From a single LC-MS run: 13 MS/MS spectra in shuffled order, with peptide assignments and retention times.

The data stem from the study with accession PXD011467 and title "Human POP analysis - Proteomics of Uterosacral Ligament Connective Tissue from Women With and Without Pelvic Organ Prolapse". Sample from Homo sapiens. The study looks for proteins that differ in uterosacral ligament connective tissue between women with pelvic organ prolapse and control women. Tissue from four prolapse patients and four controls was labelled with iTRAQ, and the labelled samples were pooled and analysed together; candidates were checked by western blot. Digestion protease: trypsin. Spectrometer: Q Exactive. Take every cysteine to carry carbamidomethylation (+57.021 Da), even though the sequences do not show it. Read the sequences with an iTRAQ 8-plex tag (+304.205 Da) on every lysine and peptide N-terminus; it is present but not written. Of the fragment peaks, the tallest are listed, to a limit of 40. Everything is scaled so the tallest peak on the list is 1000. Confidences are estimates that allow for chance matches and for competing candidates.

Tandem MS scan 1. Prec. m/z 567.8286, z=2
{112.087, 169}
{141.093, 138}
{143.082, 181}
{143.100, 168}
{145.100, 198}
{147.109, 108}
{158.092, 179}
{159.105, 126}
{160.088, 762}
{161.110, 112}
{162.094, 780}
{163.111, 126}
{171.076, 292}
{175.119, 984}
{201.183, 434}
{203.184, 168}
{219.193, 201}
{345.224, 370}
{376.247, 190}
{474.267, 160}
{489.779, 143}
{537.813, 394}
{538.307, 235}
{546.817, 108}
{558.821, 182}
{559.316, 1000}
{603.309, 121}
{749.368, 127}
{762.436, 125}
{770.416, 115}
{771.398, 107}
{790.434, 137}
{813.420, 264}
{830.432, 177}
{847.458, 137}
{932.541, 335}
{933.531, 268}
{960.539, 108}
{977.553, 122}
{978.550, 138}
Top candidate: AREEGIR
Posterior probability: 98%
Assignments:
mz,ion
112.09,immonium R-NH3
158.09,y1-NH3
175.12,y1
345.22,y3
376.25,b1
474.27,y4
558.82,precursor-H2O++
559.32,precursor-NH3++
603.31,y5
762.44,a4
790.43,b4
830.43,b5-NH3
847.46,b5
932.54,a6
960.54,b6
Recorded at 12.0 min

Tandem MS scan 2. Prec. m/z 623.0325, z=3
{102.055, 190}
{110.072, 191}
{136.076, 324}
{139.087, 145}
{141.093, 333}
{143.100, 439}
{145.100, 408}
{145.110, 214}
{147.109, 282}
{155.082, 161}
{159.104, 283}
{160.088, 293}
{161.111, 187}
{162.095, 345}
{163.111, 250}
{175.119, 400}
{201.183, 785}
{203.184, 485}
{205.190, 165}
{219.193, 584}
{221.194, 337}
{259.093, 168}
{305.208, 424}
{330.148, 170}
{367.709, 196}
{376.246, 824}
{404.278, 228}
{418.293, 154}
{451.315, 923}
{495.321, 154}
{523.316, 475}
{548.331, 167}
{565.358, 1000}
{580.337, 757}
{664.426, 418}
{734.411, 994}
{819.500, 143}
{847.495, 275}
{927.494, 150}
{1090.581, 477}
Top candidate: AFGPGLEGGLVNK
Posterior probability: 99%
Assignments:
mz,ion
102.06,immonium E
155.08,GP internal
376.25,b1
451.32,y1
495.32,a2
523.32,b2
548.33,y2-NH3
565.36,y2
580.34,b3
664.43,y3
734.41,b5
819.50,a6
847.50,b6
1090.58,b9
Recorded at 49.9 min

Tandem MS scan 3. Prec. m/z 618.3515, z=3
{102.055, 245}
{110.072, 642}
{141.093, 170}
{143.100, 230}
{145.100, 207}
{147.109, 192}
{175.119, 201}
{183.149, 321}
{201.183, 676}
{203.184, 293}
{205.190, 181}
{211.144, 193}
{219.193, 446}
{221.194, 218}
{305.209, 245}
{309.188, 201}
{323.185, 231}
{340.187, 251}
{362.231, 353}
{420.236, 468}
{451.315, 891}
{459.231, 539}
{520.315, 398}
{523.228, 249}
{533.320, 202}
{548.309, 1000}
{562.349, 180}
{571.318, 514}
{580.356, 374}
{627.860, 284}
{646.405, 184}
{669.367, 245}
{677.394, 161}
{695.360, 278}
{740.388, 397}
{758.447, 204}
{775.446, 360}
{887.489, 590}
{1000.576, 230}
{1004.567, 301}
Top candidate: GWPLELLCEK
Posterior probability: 90%
Not ruled out: GWPLELICEK (10%)
Mass alone cannot separate the I and L versions.
Assignments (top candidate):
mz,ion
102.06,immonium E
305.21,intact tag
340.19,PLE internal
362.23,b1
451.32,y1
520.32,a2
548.31,b2
562.35,y2-H2O
580.36,y2
740.39,y3
758.45,b4
887.49,b5
1000.58,b6
Recorded at 71.8 min

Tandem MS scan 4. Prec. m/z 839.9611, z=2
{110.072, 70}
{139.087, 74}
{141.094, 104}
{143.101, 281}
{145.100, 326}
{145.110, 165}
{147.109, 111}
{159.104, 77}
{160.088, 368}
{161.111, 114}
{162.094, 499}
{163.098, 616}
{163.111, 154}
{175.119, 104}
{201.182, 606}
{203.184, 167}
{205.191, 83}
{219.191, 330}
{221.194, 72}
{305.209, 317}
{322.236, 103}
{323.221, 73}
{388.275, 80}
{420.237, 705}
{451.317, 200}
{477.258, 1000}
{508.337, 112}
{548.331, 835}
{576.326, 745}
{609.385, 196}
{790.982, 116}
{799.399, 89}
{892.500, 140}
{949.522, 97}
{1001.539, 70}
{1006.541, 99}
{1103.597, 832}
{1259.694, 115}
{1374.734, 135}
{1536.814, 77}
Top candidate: DGVPGGPGETGK
Posterior probability: 99%
Assignments:
mz,ion
305.21,intact tag
420.24,b1
451.32,y1
477.26,b2
508.34,y2
548.33,a3
576.33,b3
609.39,y3
892.50,y6
949.52,y7
1006.54,y8
1103.60,y9
1259.69,y11
Recorded at 22.2 min

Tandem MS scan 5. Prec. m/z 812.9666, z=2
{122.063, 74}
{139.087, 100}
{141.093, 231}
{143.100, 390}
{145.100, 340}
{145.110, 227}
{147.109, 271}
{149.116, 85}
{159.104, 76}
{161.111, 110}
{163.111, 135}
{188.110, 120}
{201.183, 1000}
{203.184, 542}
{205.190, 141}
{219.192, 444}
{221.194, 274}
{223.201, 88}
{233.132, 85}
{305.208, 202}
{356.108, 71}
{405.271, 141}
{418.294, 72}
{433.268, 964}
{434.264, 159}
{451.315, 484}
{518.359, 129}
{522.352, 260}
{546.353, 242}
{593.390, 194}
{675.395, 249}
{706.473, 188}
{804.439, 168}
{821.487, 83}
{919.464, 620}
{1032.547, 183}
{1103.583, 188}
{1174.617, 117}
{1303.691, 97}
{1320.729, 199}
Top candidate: QLEEDIAAK
Posterior probability: 99%
Assignments:
mz,ion
405.27,a1
433.27,b1
451.32,y1
518.36,a2
522.35,y2
546.35,b2
593.39,y3
675.40,b3
706.47,y4
804.44,b4
919.46,b5
1032.55,b6
1103.58,b7
1174.62,b8
Recorded at 39.1 min

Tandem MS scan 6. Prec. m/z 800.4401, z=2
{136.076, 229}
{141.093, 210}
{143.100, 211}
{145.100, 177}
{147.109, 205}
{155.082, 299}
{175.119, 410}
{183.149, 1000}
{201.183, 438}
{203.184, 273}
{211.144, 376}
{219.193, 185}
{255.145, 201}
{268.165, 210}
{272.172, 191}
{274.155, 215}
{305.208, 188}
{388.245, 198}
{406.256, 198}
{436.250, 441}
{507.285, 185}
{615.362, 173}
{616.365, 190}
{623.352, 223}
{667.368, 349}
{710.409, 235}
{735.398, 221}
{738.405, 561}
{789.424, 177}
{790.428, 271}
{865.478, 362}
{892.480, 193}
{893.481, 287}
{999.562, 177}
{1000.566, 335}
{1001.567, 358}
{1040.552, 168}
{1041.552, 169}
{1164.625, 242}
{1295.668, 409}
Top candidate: MALDIEIATYR
Posterior probability: 99%
Assignments:
mz,ion
136.08,immonium Y
175.12,y1
436.25,b1
507.29,b2
623.35,y5
735.40,b4
865.48,y7
1164.63,y10
Recorded at 74.3 min

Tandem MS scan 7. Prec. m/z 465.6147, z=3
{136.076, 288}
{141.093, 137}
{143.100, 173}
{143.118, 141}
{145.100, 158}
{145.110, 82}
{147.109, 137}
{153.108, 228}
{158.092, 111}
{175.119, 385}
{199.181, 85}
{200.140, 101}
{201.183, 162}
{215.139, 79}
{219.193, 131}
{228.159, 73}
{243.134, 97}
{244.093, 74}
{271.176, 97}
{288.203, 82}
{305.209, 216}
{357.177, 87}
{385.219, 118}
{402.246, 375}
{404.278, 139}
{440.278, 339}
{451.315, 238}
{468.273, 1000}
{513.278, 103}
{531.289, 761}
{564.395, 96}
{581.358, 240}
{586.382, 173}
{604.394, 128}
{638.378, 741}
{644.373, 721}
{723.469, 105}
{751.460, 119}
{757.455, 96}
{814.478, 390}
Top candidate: YLGLLENLR
Posterior probability: 99%
Assignments:
mz,ion
136.08,immonium Y
158.09,y1-NH3
175.12,y1
215.14,LE-CO internal
243.13,LE internal
244.09,EN internal
271.18,y2-NH3
288.20,y2
357.18,LEN internal
385.22,y3-NH3
402.25,y3
440.28,a1
468.27,b1
513.28,y4-H2O
531.29,y4
581.36,b2
638.38,b3
644.37,y5
723.47,a4
751.46,b4
757.46,y6
814.48,y7
Recorded at 76.1 min

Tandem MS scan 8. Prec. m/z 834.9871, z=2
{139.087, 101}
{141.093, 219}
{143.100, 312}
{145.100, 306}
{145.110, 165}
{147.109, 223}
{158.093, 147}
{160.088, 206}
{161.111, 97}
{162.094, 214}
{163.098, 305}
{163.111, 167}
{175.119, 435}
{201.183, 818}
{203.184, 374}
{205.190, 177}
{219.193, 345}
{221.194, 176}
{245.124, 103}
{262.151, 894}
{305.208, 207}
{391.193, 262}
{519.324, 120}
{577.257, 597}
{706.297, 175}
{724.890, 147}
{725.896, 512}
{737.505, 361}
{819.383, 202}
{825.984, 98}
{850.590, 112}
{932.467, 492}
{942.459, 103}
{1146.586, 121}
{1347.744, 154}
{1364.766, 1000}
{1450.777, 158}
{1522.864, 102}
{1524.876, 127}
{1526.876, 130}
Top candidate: KLLEGEESR
Posterior probability: 99%
Assignments:
mz,ion
158.09,y1-NH3
175.12,y1
245.12,y2-NH3
262.15,y2
391.19,y3
577.26,y5
706.30,y6
737.51,b1
819.38,y7
825.98,precursor-H2O++
850.59,b2
932.47,y8
Recorded at 27.9 min

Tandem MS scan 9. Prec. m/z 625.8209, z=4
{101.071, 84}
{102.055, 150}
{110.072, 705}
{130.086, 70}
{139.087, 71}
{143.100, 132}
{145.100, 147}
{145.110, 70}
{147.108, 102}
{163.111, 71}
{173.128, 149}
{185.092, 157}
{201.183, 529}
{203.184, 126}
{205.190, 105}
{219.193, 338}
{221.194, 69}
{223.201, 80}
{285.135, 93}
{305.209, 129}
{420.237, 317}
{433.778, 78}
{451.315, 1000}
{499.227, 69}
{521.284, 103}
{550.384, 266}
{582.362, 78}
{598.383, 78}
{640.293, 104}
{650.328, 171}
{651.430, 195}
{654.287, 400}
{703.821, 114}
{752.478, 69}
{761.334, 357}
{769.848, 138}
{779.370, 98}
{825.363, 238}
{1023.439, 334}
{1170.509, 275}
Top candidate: DTEEEDFHVDQVTTVK
Posterior probability: 99%
Assignments:
mz,ion
101.07,immonium Q
102.06,immonium E
110.07,immonium H
285.14,FH internal
305.21,intact tag
420.24,b1
451.32,y1
499.23,DFHV internal
521.28,b2
550.38,y2
650.33,b3
651.43,y3
654.29,b8++
703.82,b9++
752.48,y4
761.33,b10++
779.37,b4
825.36,b11++
1023.44,b6
1170.51,b7
Recorded at 41.0 min

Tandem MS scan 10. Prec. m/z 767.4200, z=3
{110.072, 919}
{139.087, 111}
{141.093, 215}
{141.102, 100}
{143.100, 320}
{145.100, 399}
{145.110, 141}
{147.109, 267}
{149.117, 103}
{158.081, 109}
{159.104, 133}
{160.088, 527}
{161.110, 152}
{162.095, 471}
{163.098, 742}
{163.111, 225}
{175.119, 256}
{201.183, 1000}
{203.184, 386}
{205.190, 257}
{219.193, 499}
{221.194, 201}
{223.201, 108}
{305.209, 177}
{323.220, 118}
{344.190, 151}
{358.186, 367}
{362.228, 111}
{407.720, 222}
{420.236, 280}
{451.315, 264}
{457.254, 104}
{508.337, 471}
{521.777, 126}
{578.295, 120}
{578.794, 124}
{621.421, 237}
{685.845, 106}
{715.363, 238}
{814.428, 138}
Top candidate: DGTHVVENVDATHIGK
Posterior probability: 99%
Assignments:
mz,ion
110.07,immonium H
305.21,intact tag
358.19,b4++
407.72,b5++
420.24,b1
451.32,y1
457.25,b6++
508.34,y2
521.78,b7++
578.79,b8++
621.42,y3
685.85,b10++
715.36,b4
814.43,b5
Recorded at 33.0 min

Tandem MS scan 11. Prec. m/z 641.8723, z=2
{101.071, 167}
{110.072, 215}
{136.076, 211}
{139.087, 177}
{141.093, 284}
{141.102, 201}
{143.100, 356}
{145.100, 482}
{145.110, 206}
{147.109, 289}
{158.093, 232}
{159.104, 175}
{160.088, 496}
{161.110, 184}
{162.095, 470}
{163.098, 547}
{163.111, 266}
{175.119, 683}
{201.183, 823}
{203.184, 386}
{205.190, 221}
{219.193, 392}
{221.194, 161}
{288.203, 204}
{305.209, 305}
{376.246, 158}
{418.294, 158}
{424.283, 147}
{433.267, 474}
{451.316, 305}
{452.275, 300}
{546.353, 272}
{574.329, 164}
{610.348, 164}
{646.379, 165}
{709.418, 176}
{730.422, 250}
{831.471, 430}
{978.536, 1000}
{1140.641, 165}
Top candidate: FTGVITQGR
Posterior probability: 99%
Assignments:
mz,ion
101.07,immonium Q
158.09,y1-NH3
175.12,y1
424.28,a1
452.28,b1
574.33,y5
610.35,b3
709.42,b4
730.42,y7
831.47,y8
Recorded at 41.4 min

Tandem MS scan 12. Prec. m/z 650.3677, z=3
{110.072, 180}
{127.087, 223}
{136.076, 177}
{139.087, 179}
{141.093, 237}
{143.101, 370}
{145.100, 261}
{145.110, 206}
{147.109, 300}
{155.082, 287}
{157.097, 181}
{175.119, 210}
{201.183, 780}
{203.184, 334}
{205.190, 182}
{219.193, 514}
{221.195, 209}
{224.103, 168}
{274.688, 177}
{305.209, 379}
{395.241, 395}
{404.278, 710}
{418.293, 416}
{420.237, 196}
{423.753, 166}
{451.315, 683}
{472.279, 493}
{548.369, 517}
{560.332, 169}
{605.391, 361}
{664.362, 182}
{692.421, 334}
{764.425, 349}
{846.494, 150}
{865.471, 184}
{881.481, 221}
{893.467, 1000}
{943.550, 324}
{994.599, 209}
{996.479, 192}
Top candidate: VSCLEIPGPSGPK
Posterior probability: 99%
Assignments:
mz,ion
127.09,PG-CO internal
155.08,PG internal
274.69,y2++
305.21,intact tag
395.24,y5++
404.28,b1
423.75,y6++
451.32,y1
472.28,y7++
548.37,y2
605.39,y3
692.42,y4
764.43,b4
846.49,y6
865.47,a5
893.47,b5
943.55,y7
Recorded at 46.5 min

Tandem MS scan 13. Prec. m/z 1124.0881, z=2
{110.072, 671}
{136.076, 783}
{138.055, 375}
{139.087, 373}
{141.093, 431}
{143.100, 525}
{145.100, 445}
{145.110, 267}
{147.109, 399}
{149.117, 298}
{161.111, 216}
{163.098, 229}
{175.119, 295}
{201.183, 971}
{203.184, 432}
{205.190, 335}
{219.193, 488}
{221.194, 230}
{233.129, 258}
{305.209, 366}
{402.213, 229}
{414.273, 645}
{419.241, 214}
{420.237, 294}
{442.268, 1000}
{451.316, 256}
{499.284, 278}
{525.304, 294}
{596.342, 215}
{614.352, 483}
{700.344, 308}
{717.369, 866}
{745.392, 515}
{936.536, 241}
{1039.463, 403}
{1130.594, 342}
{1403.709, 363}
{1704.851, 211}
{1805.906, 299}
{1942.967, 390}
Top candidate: HTAMVSWGGVSIPNSPFR
Posterior probability: 99%
Assignments:
mz,ion
110.07,immonium H
175.12,y1
402.21,y3-NH3
414.27,a1
419.24,y3
442.27,b1
525.30,b2-H2O
596.34,b3-H2O
614.35,b3
700.34,y6-NH3
717.37,y6
745.39,b4
1130.59,y11
1403.71,y13
1704.85,y16
1805.91,y17
Recorded at 60.6 min